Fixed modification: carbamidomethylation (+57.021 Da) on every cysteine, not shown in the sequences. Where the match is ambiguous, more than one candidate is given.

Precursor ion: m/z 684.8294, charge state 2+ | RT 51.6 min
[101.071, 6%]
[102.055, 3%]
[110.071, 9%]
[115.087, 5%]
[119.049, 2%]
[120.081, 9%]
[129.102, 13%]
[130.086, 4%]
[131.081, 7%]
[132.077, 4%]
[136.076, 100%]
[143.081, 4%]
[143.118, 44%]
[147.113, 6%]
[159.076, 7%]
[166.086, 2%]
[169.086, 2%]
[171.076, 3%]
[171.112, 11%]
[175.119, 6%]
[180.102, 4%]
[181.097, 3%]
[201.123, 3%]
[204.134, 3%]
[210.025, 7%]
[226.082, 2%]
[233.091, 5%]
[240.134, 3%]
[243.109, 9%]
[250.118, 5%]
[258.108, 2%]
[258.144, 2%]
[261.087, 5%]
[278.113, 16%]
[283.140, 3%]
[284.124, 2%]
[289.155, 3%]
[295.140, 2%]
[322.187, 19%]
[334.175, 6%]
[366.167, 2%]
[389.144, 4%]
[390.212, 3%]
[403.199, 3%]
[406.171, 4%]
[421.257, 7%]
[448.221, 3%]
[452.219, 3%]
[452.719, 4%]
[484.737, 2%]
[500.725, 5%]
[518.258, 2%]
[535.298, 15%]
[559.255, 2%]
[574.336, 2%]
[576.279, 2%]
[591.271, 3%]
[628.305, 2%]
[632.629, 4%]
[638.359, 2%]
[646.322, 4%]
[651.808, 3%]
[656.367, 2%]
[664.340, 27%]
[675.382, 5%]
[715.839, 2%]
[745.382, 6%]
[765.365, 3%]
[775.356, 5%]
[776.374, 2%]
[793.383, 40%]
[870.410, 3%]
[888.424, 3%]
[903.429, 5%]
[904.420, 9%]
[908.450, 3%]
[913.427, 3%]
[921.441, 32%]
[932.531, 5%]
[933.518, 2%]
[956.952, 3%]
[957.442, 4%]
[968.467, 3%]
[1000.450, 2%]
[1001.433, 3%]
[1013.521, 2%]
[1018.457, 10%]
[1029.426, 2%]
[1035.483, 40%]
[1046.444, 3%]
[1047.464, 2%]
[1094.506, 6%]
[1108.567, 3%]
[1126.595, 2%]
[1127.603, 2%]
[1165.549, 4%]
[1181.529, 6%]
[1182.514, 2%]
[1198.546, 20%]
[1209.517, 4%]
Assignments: 136.076 [Y immonium], 143.118 [a2], 1035.483 [y8], 793.383 [y6], 921.441 [y7], 664.340 [y5], 1198.546 [y9], 322.187 [y2], 278.113 [int YN], 535.298 [y4], 171.112 [b2], 1018.457 [y8-NH3], 904.420 [y7-NH3], 120.081 [F immonium], 243.109 [int NQ], 421.257 [y3], 334.175 [b3], 1181.529 [y9-NH3], 101.071 [Q immonium], 250.118 [int YN-CO], 903.429 [y7-H2O], 406.171 [int YNQ], 452.219 [y7-H2O^2], 102.055 [E immonium], 448.221 [b4], 576.279 [b5], 258.108 [int QE], 166.086 [y1], 1047.464 [b9], 559.255 [b5-NH3]
Peptide candidates: {"GIYNQEENVRF": "99%"}
Molecular formula: C60H89N17O20; Calculated mass: 1367.6470 Da; Matched intensity: 64%; Bonds covered: 9 of 10; Neutral mass: 1367.644 Da; Order taken from the database: G1-I2

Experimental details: Sample organism: Homo sapiens. Sample conditions: material: lung tissue; clinical group: lung adenocarcinoma tumor; method: nanoLC-MS/MS, Q Exactive Plus, data-dependent, label-free. MS2 fragmentation method: HCD.